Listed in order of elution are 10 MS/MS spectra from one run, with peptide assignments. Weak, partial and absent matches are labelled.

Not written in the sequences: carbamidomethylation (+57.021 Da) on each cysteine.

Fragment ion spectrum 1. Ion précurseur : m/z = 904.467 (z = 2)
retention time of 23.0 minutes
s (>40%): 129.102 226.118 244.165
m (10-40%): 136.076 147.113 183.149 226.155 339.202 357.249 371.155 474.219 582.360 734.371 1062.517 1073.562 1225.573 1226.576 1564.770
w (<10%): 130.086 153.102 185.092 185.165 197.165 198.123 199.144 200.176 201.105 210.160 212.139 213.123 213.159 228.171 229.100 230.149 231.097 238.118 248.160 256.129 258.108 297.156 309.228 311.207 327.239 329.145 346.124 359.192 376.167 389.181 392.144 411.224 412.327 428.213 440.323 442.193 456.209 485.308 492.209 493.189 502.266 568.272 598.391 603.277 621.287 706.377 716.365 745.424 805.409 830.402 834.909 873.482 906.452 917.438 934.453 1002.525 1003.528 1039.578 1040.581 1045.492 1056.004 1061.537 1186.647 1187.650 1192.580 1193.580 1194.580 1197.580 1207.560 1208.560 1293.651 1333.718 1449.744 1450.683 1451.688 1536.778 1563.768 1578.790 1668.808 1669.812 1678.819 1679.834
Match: KTEDFIAEQYPQIPK picked at isotope +1 99%
Cleavages seen: 14 of 14
Annotation: y2 (244.17), y1-H2O (129.10), int(PQ) (226.12), y5 (582.36), int(PQI) (339.20), b10 isotope (1226.58), b10 (1225.57), y9 (1073.56), y1 (147.11), y2-H2O (226.16), b9 (1062.52), b13 isotope (1564.77), b6 (734.37), b4 (474.22), Y immonium (136.08), y3 (357.25), b12 isotope (1451.69), int(TED) (346.12), b13 (1563.77), y6 (745.42), y1-NH3 (130.09), b8 (934.45), b12 (1450.68), b5 (621.29), int(QYP) (389.18), y10 isotope (1187.65), b7 (805.41), y8 isotope (1003.53), y8 (1002.53), b2 (230.15), int(AEQY) (492.21), b10-H2O isotope (1208.56), b3 (359.19), y10 (1186.65), int(PQ-CO) (198.12), a6 (706.38), int(AEQ) (329.15), b4-H2O (456.21), int(EDF) (392.14), y11 (1333.72), y14 isotope (1679.83), int(YPQI) (502.27), b5-H2O (603.28), int(TE) (231.10), a8 (906.45), a10 (1197.58), int(TEDF) (493.19), b9-NH3 (1045.49), y4 (485.31), y7 (873.48), b10-H2O (1207.56), int(EQ) (258.11), b6-H2O (716.37), b2-H2O (212.14), y14 (1678.82), b2-NH3 (213.12)

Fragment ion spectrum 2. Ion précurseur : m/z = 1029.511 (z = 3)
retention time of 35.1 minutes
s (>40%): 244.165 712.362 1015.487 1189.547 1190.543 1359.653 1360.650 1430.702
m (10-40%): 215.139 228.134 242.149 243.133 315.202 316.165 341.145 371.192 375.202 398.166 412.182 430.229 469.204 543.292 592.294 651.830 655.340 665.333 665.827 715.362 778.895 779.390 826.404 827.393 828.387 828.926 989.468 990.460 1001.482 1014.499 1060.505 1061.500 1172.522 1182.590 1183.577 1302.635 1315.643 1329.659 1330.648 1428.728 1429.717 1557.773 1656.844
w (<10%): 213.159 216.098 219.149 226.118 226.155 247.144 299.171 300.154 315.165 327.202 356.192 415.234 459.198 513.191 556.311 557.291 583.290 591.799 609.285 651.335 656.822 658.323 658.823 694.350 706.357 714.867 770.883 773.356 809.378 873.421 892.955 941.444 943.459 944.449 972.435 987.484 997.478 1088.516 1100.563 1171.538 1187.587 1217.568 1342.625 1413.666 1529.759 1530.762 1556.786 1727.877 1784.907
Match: LQ(+0.98)TNVYSHAPAFVQVAGIEAYNGPQDAPK 40%; alternatively LQTN(+0.98)VYSHAPAFVQVAGIEAYNGPQDAPK 30%; alternatively LQTNVYSHAPAFVQ(+0.98)VAGIEAYNGPQDAPK 10%
The doubt is over which residue is modified.
Annotation, taking the likeliest candidate: y7 (712.36), y14 (1430.70), y11 isotope (1190.54), y11 (1189.55), y13 isotope (1360.65), y2 (244.17), y13 (1359.65), b9 (1015.49), y9 (989.47), y6 (655.34), y10 isotope (1061.50), y10 (1060.51), int(VQ) (228.13), b13 (1429.72), b12 (1330.65), y8 (826.40), y3 (315.20), b14^2+ (779.39), b11 (1183.58), int(AGI) (242.15), b12^2+ (665.83), b14 (1557.77), b2 (243.13), int(PQD) (341.15), y12^2+ (651.83), b13^2+ (715.36), y4 (430.23), y12 (1302.64), b15^2+ (828.93), b11^2+ (592.29), y11-NH3 (1172.52), b15 (1656.84), int(GPQD) (398.17), a2 (215.14), int(AGIE) (371.19), int(PQDA) (412.18), int(FVQ) (375.20), int(PAFVQ) (543.29), int(PAF) (316.17), y8-NH3 (809.38), b12-H2O^2+ (656.82), y15 isotope (1530.76), b8 (944.45), int(YSHA) (459.20), int(PQ) (226.12), int(TN) (216.10), y15 (1529.76), y13-NH3 (1342.63), int(VQV) (327.20), int(QVA) (299.17), y11-H2O (1171.54), y2-H2O (226.16), int(FV) (247.14), y14-NH3 (1413.67), b17^2+ (892.96), int(TNV) (315.17), b13-H2O^2+ (706.36), int(FV-CO) (219.15), b17 (1784.91), b16 (1727.88), b5 (557.29), int(PAFV) (415.23), int(QVAG) (356.19), int(GIE) (300.15), b14-NH3^2+ (770.88), b9-H2O (997.48), y9-NH3 (972.44), b11-H2O^2+ (583.29), y7-H2O (694.35)

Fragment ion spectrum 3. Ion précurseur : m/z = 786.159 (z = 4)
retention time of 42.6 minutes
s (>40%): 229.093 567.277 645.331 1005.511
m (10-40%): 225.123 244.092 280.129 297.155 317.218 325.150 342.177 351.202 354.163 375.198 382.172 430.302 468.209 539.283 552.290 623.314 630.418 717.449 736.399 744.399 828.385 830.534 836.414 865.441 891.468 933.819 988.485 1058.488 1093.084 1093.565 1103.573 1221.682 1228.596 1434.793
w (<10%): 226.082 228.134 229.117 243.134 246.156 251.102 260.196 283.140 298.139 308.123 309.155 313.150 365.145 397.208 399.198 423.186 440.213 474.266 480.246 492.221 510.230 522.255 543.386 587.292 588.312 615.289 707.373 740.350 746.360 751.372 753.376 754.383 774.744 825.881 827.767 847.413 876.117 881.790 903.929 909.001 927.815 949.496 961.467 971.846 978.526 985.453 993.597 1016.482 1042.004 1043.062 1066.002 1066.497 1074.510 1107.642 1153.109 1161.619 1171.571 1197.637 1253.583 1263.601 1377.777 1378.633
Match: NNIGVYSAHTNLDVAHGGVNNYLSSILGLK picked at isotope +1 98%
Cleavages seen: 18 of 29
Annotation: b2 (229.09), y7 (717.45), y8 (830.53), y3 (317.22), b3 (342.18), y4 (430.30), y14 (1434.79), y27^3+ (933.82), b3-NH3 (325.15), y6 (630.42), y21^2+ (1093.08), b4-NH3 (382.17), y11 (1221.68), y25^3+ (881.79), y2 (260.20), y22^2+ (1161.62), y13 (1377.78), b21-NH3^2+ isotope (1066.50), y9 (993.60), y5 (543.39), y22^3+ (774.74), b21^2+ (1074.51), b21-NH3^2+ (1066.00), b4 (399.20), y10 (1107.64), y22-NH3^2+ (1153.11)

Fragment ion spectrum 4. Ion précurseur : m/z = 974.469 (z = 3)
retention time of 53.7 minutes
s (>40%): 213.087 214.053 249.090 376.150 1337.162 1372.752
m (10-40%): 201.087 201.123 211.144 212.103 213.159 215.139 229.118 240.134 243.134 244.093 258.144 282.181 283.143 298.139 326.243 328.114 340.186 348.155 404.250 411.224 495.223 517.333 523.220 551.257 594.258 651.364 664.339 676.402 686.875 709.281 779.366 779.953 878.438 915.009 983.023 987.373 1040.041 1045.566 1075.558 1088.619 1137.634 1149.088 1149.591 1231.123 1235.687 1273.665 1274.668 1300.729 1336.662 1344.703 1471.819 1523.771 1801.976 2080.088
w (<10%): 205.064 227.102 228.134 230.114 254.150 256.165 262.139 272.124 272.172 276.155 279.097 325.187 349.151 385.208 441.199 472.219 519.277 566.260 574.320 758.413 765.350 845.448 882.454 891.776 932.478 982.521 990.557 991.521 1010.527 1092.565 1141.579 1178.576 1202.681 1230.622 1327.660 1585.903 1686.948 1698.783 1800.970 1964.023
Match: TM(+15.99)PDYFADYDTIVHFISLEELKEK picked at isotope +1 99%
Cleavages seen: 14 of 23
Annotation: y22^2+ isotope (1337.16), b2 (249.09), int(PDY) (376.15), y11 (1372.75), y22^2+ (1336.66), y12 (1471.82), y19^2+ isotope (1149.59), y9 (1088.62), y10 (1235.69), int(PDYFAD) (709.28), y2-H2O (258.14), y3 (404.25), y20^2+ isotope (1231.12), y19^2+ (1149.09), y18^2+ (1075.56), int(PDYF) (523.22), y17^2+ (1040.04), y16^2+ isotope (983.02), y4 (517.33), int(PDYFA) (594.26), y11^2+ (686.88), y15 isotope (1801.98), y2 (276.16), y20^2+ (1230.62), y22-H2O^2+ (1327.66), y16^2+ (982.52), y16 (1964.02), y15 (1800.97)

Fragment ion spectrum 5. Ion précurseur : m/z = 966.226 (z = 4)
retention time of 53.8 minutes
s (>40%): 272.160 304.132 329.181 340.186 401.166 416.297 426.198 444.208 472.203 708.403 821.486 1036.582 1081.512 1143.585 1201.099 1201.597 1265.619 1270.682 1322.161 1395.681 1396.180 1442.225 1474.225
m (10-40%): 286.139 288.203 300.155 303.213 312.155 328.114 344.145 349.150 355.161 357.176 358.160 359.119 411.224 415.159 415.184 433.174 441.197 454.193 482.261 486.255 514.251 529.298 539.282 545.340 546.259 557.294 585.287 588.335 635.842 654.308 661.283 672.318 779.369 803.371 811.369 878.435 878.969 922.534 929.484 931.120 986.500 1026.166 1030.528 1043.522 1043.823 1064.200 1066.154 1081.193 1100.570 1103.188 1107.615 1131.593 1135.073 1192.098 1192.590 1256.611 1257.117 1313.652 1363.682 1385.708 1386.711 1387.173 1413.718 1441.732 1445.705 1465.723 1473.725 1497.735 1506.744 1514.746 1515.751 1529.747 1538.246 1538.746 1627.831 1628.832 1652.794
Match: SLAGDIDLEGVM(+15.99)IEDSLNSEKLEDYANTLYELRK picked at isotope +2 99%
Cleavages seen: 26 of 33
Annotation: y5 (708.40), y23^2+ isotope (1396.18), y21^2+ (1265.62), y20^2+ isotope (1201.60), b5 (444.21), y25^2+ isotope (1474.23), b5-H2O (426.20), y10 (1270.68), y22^2+ (1322.16), int(GVM(+15.99)) (304.13), b4 (329.18), y19^2+ (1143.59), y20^2+ (1201.10), y8 (1036.58), int(GDID) (401.17), y6 (821.49), y3 (416.30), y25-CH4SO^2+ isotope (1442.23), b3 (272.16), y23^2+ (1395.68), y9 (1107.62), y12 isotope (1515.75), y11 isotope (1386.71), y4 (545.34), y11 (1385.71), y13 isotope (1628.83), y7 (922.53), int(LAGD) (357.18), y26^2+ isotope (1538.75), y21-H2O^2+ isotope (1257.12), y23-CH4SO^2+ (1363.68), y12 (1514.75), int(DLE) (358.16), int(KLED) (486.26), y17^2+ (1043.52), y25^2+ (1473.73), y13 (1627.83), y20-NH3^2+ (1192.59), int(GDI) (286.14), int(DID) (344.15), b6 (557.29), b6-H2O (539.28), int(LEG) (300.16), b7 (672.32), int(DLEG) (415.18), int(YAN) (349.15), y25-CH4SO^2+ (1441.73), int(EGVM(+15.99)) (433.17), a6 (529.30), y21-H2O^2+ (1256.61), y2 (303.21), y23-NH3^2+ (1387.17), y26^2+ (1538.25), y16^2+ (986.50), y19-NH3^2+ (1135.07), y10^2+ (635.84), y22-NH3^2+ (1313.65), y20-H2O^2+ (1192.10), b7-H2O (654.31)

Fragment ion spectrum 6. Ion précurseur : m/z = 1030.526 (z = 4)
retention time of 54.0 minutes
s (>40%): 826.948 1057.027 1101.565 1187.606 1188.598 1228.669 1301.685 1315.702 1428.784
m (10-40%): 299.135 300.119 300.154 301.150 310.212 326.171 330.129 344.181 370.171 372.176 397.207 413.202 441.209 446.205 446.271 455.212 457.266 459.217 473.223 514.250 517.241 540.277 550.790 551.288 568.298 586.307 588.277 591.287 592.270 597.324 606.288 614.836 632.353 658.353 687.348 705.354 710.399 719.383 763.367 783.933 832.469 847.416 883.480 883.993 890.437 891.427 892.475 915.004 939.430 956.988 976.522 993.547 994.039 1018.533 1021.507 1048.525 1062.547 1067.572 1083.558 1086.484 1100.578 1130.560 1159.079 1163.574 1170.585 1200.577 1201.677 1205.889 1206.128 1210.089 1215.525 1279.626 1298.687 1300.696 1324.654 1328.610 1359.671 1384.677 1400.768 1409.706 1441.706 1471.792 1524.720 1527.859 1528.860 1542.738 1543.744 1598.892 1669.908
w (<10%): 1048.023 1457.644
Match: no confident match

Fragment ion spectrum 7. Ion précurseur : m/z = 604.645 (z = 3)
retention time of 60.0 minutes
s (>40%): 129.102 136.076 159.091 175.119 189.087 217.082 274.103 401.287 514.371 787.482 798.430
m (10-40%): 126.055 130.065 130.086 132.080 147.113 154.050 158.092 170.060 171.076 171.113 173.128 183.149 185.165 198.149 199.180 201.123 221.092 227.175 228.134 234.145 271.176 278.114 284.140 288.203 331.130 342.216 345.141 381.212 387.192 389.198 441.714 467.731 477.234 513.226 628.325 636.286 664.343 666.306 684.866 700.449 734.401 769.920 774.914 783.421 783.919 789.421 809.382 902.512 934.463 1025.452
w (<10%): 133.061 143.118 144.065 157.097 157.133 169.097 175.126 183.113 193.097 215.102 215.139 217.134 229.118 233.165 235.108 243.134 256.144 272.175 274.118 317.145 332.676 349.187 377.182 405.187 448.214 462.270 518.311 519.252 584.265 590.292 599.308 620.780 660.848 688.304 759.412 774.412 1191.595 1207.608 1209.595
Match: unassigned

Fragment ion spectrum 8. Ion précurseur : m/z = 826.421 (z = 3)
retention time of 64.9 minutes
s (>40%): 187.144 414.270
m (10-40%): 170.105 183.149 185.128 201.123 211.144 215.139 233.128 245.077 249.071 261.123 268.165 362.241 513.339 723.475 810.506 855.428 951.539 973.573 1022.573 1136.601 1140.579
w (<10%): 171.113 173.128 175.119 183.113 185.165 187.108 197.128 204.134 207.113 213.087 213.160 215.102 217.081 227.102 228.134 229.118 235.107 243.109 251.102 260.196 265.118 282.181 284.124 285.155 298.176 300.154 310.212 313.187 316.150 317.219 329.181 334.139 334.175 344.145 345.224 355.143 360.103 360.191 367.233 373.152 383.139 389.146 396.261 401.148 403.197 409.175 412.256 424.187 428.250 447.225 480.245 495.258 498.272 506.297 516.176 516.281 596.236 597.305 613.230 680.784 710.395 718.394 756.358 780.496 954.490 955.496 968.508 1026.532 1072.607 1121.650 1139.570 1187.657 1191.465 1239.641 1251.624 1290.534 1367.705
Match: LSYTFN(+0.98)QLCDLVAGALIHDLGR 70%; alternatively LSYTFNQ(+0.98)LCDLVAGALIHDLGR 15%
Annotation, taking the likeliest candidate: y10 (1022.57), y9 (951.54), b2 (201.12), y11 (1121.65), y6 (710.40), a2 (173.13), y5 (597.31), y3 (345.22), b2-H2O (183.11), y1 (175.12), b4-H2O (447.23)

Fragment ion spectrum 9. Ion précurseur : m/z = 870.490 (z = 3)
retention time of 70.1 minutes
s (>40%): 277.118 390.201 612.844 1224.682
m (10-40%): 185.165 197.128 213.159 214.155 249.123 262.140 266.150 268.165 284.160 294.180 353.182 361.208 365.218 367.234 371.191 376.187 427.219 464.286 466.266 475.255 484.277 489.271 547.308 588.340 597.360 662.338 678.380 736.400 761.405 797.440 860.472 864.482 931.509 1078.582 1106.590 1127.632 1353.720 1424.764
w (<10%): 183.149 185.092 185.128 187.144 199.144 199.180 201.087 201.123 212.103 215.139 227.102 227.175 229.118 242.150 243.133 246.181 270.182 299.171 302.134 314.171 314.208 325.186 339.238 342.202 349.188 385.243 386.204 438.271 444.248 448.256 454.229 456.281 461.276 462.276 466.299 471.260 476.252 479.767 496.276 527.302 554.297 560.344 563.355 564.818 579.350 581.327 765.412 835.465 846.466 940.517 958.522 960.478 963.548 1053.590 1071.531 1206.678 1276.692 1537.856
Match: FEIVVPSVSILAEPPVAVVDSVVDK picked at isotope +1 99%
Cleavages seen: 17 of 24
Annotation: y12 (1224.68), y12^2+ (612.84), b2 (277.12), b3 (390.20), b4 (489.27), a2 (249.12), b5 (588.34), y9 (931.51), y11 (1127.63), int(PPVAV) (464.29), int(VPS-H2O) (266.15), y14 (1424.76), y2 (262.14), y7 (761.41), parent-NH3^3+ (864.48), int(PVA) (268.17), y13 (1353.72), int(PPVA) (365.22), int(PSVS) (371.19), int(PVAV) (367.23), int(VP) (197.13), int(PSVSI) (484.28), y5 (547.31), int(PPV) (294.18), y6 (662.34), int(VPS) (284.16), y3 (361.21), int(IV-CO) (185.17), int(IV) (213.16), int(PSVSIL) (597.36), y8 (860.47), int(PS) (185.09), int(SI) (201.12), int(PPVAVV) (563.36), int(EI-CO) (215.14), int(AE) (201.09), int(LAE) (314.17), int(LA) (185.13), y12-H2O (1206.68), int(EI) (243.13), b4-H2O (471.26), y15 (1537.86), int(SILA) (385.24), a5 (560.34), int(IL-CO) (199.18), a4 (461.28), int(EP) (227.10), int(VAV) (270.18), int(SIL) (314.21), int(EIV) (342.20), int(PVAVV) (466.30), int(VDS) (302.13), b10-H2O (1053.59), int(VV) (199.14), b9 (958.52), int(IL) (227.18), b9-H2O (940.52), int(PVAVVD) (581.33)

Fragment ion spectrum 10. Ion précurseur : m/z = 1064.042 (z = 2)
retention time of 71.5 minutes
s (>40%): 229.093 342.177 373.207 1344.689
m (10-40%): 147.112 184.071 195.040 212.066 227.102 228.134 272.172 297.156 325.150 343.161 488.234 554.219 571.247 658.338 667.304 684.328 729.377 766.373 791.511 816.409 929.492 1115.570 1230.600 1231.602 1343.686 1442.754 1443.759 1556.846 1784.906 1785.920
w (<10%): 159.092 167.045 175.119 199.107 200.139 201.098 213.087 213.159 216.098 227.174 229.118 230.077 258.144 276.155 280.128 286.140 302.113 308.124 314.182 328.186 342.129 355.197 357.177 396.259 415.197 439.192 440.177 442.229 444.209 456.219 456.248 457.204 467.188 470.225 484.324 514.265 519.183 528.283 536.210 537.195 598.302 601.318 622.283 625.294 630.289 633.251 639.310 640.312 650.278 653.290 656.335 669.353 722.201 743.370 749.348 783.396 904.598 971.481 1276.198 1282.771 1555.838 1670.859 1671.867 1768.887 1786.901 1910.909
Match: NNINDLVIDWLSAGLDPEK picked at isotope +1 99%
Cleavages seen: 17 of 18
Annotation: b2 (229.09), y3 (373.21), b3 (342.18), y12 isotope (1344.69), y12 (1343.69), y11 isotope (1231.60), y13 isotope (1443.76), y8 (816.41), b2-NH3 (212.07), y4 (488.23), y11 (1230.60), int(IND) (343.16), y6 (658.34), y16 isotope (1785.92), y10 (1115.57), b5-NH3 (554.22), b5 (571.25), b3-NH3 (325.15), y13 (1442.75), y7 (729.38), y9 (929.49), b6-NH3 (667.30), b7-NH3 (766.37), int(PE) (227.10), int(NI) (228.13), y14 isotope (1556.85), y1 (147.11), b6 (684.33), y16 (1784.91), int(NDLV) (442.23), int(NIND) (457.20), a2 (201.10), int(IDW) (415.20), y15 isotope (1671.87), int(DLV) (328.19), int(PE-CO) (199.11), int(DW) (302.11), a6 (656.34), y14 (1555.84), int(NI-CO) (200.14), int(DL) (229.12), y5 (601.32), y3-H2O (355.20), y15 (1670.86), int(ND) (230.08), y2 (276.16), b4-NH3 (439.19), b4 (456.22), y9-H2O^2+ (456.25), y2-H2O (258.14), a3 (314.18), b7 (783.40), y4-H2O (470.23), W immonium (159.09), int(GLD) (286.14), int(VIDW) (514.27), int(SAG) (216.10), int(DP) (213.09), int(LV) (213.16), int(DPE) (342.13), int(IDWL) (528.28), int(AGLD) (357.18)

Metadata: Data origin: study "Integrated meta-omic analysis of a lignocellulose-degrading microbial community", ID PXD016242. The sample: organism: SEM1b microbial consortium (Ruminiclostridium thermocellum, Coprothermobacter proteolyticus, Methanothermobacter thermautotrophicus and others); material: cells from culture; medium: spruce cellulose medium; time: 13 h. Proteins were cut into peptides with trypsin. These are HCD spectra acquired on Q Exactive.